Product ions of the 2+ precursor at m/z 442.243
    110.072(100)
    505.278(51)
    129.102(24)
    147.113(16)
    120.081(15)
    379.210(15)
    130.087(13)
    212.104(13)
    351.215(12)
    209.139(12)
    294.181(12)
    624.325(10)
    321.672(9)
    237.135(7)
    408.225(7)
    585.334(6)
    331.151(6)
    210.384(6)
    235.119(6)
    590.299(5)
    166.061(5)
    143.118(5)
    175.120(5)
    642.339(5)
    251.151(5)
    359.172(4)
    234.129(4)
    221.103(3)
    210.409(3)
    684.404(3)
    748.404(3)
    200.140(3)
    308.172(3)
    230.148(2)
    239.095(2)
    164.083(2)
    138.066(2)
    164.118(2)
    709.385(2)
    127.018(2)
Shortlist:
1. AGIHPNFK - 99%
Mods: none | Formula: C41H62N12O10 | Calculated monoisotopic mass: 882.4712 Da | Intensity explained: 76% | Protein: Large ribosomal subunit protein bL31 (rpmE, Q03223) | Taxon: Bacillus subtilis
Peak assignments:
immonium H: 110.072
y4: 505.278
y1-H2O: 129.102
y1: 147.113
immonium F: 120.081
b4: 379.210
y1-NH3: 130.087
int PN: 212.104
a4: 351.215
y2: 294.181
y5²⁺: 321.672
y3: 408.225
int HP: 235.119
b6: 590.299
y5: 642.339
int IH: 251.151
int PNF: 359.172
int GIH: 308.172

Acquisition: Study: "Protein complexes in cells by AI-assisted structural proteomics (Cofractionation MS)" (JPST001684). The sample is from Bacillus subtilis subsp. subtilis str. 168. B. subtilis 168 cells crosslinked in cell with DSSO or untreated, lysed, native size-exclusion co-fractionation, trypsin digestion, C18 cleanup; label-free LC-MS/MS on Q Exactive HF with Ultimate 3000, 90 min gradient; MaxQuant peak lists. The peptides result from digestion with trypsin.